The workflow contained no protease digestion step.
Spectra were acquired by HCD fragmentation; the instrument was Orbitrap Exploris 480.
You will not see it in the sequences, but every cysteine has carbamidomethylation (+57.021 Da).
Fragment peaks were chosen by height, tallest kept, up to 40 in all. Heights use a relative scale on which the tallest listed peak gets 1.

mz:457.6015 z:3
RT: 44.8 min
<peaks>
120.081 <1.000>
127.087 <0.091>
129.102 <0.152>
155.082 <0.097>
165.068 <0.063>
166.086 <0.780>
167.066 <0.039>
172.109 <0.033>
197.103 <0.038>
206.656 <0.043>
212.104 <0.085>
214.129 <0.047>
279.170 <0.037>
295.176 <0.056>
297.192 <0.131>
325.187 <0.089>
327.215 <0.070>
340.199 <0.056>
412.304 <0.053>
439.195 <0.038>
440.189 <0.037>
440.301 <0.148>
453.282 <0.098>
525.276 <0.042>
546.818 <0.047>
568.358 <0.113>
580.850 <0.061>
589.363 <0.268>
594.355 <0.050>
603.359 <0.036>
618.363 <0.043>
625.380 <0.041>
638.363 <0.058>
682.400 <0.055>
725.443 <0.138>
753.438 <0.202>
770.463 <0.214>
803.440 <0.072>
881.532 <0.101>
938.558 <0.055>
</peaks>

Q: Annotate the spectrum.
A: [(120.081, "imm. F"), (166.086, "y1"), (753.438, "b8"), (440.301, "b4"), (725.443, "a8"), (568.358, "b5"), (881.532, "b9"), (155.082, "int. GP"), (127.087, "int. GP-CO"), (325.187, "int. GPGL"), (212.104, "int. GPG"), (803.440, "y9"), (327.215, "b3"), (340.199, "int. KGPG"), (682.400, "b7"), (938.558, "b10"), (412.304, "a4"), (594.355, "b13-H2O 2+"), (546.818, "b12 2+"), (214.129, "b2"), (618.363, "y6"), (625.380, "b6"), (197.103, "b2-NH3"), (279.170, "y2"), (603.359, "b13 2+")]

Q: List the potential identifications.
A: GRILQGGAKGPGLF
Estimated probability: 99%

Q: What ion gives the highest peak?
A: The ion observed at m/z 120.081 is imm. F. It represents the immonium ion of phenylalanine.

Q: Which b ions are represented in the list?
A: b2, b3, b4, b5, b6, b7, b8, b9, b10, b12 and b13.